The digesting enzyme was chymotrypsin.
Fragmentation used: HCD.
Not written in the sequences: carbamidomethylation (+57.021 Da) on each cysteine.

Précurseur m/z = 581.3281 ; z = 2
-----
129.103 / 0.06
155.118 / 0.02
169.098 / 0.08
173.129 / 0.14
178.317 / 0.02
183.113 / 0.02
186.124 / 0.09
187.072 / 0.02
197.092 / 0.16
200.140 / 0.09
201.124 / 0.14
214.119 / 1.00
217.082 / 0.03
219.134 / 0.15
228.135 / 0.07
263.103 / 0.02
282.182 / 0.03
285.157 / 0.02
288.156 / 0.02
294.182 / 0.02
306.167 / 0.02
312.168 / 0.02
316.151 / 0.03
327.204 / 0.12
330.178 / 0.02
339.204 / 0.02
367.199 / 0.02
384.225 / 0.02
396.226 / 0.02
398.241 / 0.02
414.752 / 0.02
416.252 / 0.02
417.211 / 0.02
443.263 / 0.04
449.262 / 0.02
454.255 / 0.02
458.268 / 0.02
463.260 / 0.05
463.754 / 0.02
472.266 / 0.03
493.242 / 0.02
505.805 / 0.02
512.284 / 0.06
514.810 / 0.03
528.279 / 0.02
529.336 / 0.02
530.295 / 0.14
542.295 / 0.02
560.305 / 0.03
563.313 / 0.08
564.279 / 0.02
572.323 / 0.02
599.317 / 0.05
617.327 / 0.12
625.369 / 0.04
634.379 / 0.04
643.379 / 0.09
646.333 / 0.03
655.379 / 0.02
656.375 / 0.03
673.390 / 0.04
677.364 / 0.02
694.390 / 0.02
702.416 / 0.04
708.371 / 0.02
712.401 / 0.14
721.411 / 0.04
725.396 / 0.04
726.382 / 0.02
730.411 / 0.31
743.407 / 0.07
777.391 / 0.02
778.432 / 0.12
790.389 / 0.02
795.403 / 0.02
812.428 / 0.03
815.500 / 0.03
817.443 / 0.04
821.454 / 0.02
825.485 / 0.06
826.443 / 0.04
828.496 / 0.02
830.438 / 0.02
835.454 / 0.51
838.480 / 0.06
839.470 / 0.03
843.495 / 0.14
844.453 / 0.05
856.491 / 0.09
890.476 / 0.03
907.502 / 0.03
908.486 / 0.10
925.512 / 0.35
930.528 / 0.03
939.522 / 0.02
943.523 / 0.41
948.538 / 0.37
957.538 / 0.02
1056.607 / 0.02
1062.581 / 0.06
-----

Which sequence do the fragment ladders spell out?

A neutral mass of 1160.642 Da follows from the precursor at m/z 581.3281 with charge 2+.

y ladder, starting at 19.018 for water plus a proton, read from the C-terminus:
y2 219.134: +200.116 = possibly L/I + S, or T + V
y3 306.167: +87.033 = S
y 634.379: +328.212 = a stretch that the mass alone does not identify
y 721.411: +87.032 = S
y 778.432: +57.021 = G
y 835.454: +57.022 = G
y 948.538: +113.084 = L/I
y 1062.581: +114.043 = N
MH+ exceeds the last y ion by 99.07, corresponding to V

b ions, from the N-terminus, starting at a proton (1.007):
b2 214.119: +213.112 = possibly G + R, or N + V
b3 327.204: +113.085 = L/I
b4 384.225: +57.021 = G
b6 528.279: +144.054 = possibly G + S
b7 656.375: +128.096 = K
b8 743.407: +87.032 = S
b9 856.491: +113.084 = L/I
b10 943.523: +87.032 = S
b11 1056.607: +113.084 = L/I
Interval from the last b ion to the full peptide (MH+ less H2O): 87.03 = S

The assignment is VNLGGSKSISIS, and calculation gives its mass as 1160.640 Da. The steps do not tell L from I, so the letters chosen there are not shown by the ladders.

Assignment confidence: confident
Interpreted peaks: [(186.124, "a2"), (197.092, "b2-NH3"), (200.140, "internal-NL-CO"), (201.124, "y2-H2O"), (214.119, "b2"), (219.134, "y2"), (228.135, "internal-NL"), (285.157, "internal-NLG"), (288.156, "y3-H2O"), (306.167, "y3"), (327.204, "b3"), (330.178, "internal-GGSK"), (367.199, "b4-NH3"), (384.225, "b4"), (416.252, "internal-SKSI"), (463.260, "b10-H2O^2+"), (463.754, "b10-NH3^2+"), (472.266, "b10^2+"), (528.279, "b6"), (572.323, "prec-H2O^2+"), (634.379, "y6"), (656.375, "b7"), (721.411, "y7"), (725.396, "b8-H2O"), (726.382, "b8-NH3"), (743.407, "b8"), (778.432, "y8"), (817.443, "y9-H2O"), (828.496, "a9"), (835.454, "y9"), (838.480, "b9-H2O"), (839.470, "b9-NH3"), (856.491, "b9"), (925.512, "b10-H2O"), (930.528, "y10-H2O"), (943.523, "b10"), (948.538, "y10"), (1056.607, "b11"), (1062.581, "y11")]